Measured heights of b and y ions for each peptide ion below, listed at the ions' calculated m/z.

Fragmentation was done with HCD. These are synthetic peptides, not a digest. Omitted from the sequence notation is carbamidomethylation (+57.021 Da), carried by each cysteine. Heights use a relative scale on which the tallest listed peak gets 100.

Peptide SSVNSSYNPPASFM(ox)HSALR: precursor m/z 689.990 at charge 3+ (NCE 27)
1343.652;1.0 (y12) | 1229.609;12.0 (y11)
1132.557;8.0 (y10) | 1035.504;2.0 (y9)
964.467;3.0 (y8) | 947.449;4.0 (y17^2)
897.915;29.0 (y16^2) | 877.435;2.0 (y7)
840.894;21.0 (y15^2) | 839.353;2.0 (b8)
797.378;14.0 (y14^2) | 753.862;11.0 (y13^2)
730.366;1.0 (y6) | 672.330;26.0 (y12^2)
615.308;100.0 (y11^2) | 566.782;9.0 (y10^2)
482.737;2.0 (y8^2) | 475.215;3.0 (b5)
446.272;1.0 (y4) | 388.183;3.0 (b4)
274.140;2.0 (b3) | 175.119;2.0 (y1)
175.071;7.0 (b2)

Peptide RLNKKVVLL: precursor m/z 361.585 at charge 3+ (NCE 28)
838.562;5.0 (b7) | 739.494;14.0 (b6)
640.425;17.0 (b5) | 571.418;2.0 (y5)
512.330;15.0 (b4) | 476.327;100.0 (b8^2)
419.785;84.0 (b7^2) | 384.235;6.0 (b3)
370.250;36.0 (b6^2) | 320.716;19.0 (b5^2)
270.192;6.0 (b2) | 245.186;9.0 (y2)
132.102;69.0 (y1)

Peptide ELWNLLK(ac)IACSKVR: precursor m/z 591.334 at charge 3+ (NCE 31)
1229.740;5.0 (y10) | 1116.656;24.0 (y9)
1003.572;58.0 (y8) | 833.466;91.0 (y7)
821.977;4.0 (y13^2) | 765.435;86.0 (y12^2)
720.382;89.0 (y6) | 672.395;86.0 (y11^2)
649.345;39.0 (y5) | 615.374;68.0 (y10^2)
558.832;100.0 (y9^2) | 502.289;74.0 (y8^2)
489.314;14.0 (y4) | 429.213;3.0 (b3)
417.237;15.0 (y7^2) | 360.695;14.0 (y6^2)
325.176;4.0 (y5^2) | 274.187;4.0 (y2)
243.134;16.0 (b2) | 175.119;12.0 (y1)

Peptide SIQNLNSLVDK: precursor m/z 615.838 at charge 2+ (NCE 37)
1030.553;21.0 (y9) | 902.494;45.0 (y8)
788.451;37.0 (y7) | 675.367;70.0 (y6)
670.352;4.0 (b6) | 561.324;55.0 (y5)
556.309;6.0 (b5) | 474.292;29.0 (y4)
443.225;9.0 (b4) | 361.208;64.0 (y3)
329.182;16.0 (b3) | 262.140;100.0 (y2)
201.123;61.0 (b2) | 147.113;43.0 (y1)

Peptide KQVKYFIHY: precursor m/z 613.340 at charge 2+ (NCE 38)
1097.578;2.2 (y8) | 969.519;8.8 (y7)
907.540;6.6 (b7) | 870.451;11.0 (y6)
794.456;4.4 (b6) | 742.356;9.9 (y5)
579.293;8.8 (y4) | 484.324;4.4 (b4)
432.224;11.0 (y3) | 356.229;11.0 (b3)
319.140;100.0 (y2) | 257.161;9.9 (b2)
182.081;12.1 (y1)

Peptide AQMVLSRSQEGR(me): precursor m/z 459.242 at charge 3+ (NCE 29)
652.841;3.0 (y11^2) | 590.289;2.0 (y5)
588.811;100.0 (y10^2) | 523.291;31.0 (y9^2)
473.757;21.0 (y8^2) | 417.215;7.0 (y7^2)
331.143;2.0 (b3) | 246.156;5.0 (y2)
200.103;18.0 (b2) | 189.135;3.0 (y1)

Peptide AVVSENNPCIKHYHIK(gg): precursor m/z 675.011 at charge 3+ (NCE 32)
1309.683;42.0 (y9) | 1212.604;11.0 (b11)
939.516;28.0 (y6) | 926.960;77.0 (y14^2)
877.426;98.0 (y13^2) | 833.910;29.0 (y12^2)
825.396;13.0 (b14^2) | 811.421;31.0 (y5)
769.388;21.0 (y11^2) | 712.367;21.0 (y10^2)
675.335;100.0 (b12^2) | 674.362;86.0 (y4)
655.345;46.0 (y9^2) | 511.299;19.0 (y3)
374.240;36.0 (y2) | 270.181;9.0 (b3)
261.156;34.0 (y1) | 171.113;80.0 (b2)

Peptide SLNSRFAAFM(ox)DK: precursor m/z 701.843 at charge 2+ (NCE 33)
1256.573;22.7 (b11) | 1202.562;9.1 (y10)
1141.546;18.2 (b10) | 1088.519;4.5 (y9)
994.510;95.5 (b9) | 847.442;100.0 (b8)
845.386;13.6 (y7) | 776.405;40.9 (b7)
705.368;13.6 (b6) | 698.318;9.1 (y6)
658.327;9.1 (y11^2) | 627.281;22.7 (y5)
601.785;13.6 (y10^2) | 558.299;27.3 (b5)
556.244;22.7 (y4) | 544.763;4.5 (y9^2)
497.759;4.5 (b9^2) | 424.225;9.1 (b8^2)
409.175;40.9 (y3) | 315.166;4.5 (b3)
262.140;95.5 (y2) | 201.123;31.8 (b2)
147.113;81.8 (y1)

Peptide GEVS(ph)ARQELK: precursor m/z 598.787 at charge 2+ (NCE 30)
1050.462;15.0 (b9) | 937.378;25.0 (b8)
911.435;11.0 (y7) | 808.335;3.0 (b7)
744.436;22.0 (y6) | 673.399;12.0 (y5)
517.298;5.0 (y4) | 505.755;4.0 (y8^2)
469.192;3.0 (b8^2) | 456.221;12.0 (y7^2)
389.239;3.0 (y3) | 372.722;7.0 (y6^2)
286.140;7.0 (b3) | 260.197;100.0 (y2)
187.071;42.0 (b2) | 147.113;82.0 (y1)

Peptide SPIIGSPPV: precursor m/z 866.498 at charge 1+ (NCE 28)
652.366;3.0 (b7) | 569.329;3.0 (y6)
555.314;15.0 (b6) | 468.282;6.0 (b5)
456.245;1.0 (y5) | 411.260;7.0 (b4)
399.224;5.0 (y4) | 312.192;100.0 (y3)
298.176;12.0 (b3) | 215.139;7.0 (y2)
185.092;3.0 (b2)

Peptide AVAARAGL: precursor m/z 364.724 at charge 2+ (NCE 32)
657.404;2.0 (y7) | 558.336;100.0 (y6)
540.325;2.0 (b6) | 487.299;30.0 (y5)
416.262;24.0 (y4) | 313.187;4.0 (b4)
242.150;10.0 (b3) | 171.113;31.0 (b2)

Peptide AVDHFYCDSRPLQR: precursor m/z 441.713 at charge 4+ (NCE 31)
797.365;2.0 (y12^2) | 739.852;7.0 (y11^2)
733.330;1.0 (b6) | 671.322;74.0 (y10^2)
597.788;38.0 (y9^2) | 564.935;12.0 (y13^3)
531.912;24.0 (y12^3) | 516.256;22.0 (y8^2)
513.314;16.0 (y4) | 493.570;20.0 (y11^3)
436.241;12.0 (y7^2) | 423.199;2.0 (b4)
378.727;100.0 (y6^2) | 257.161;2.0 (y4^2)
175.119;8.0 (y1) | 171.113;6.0 (b2)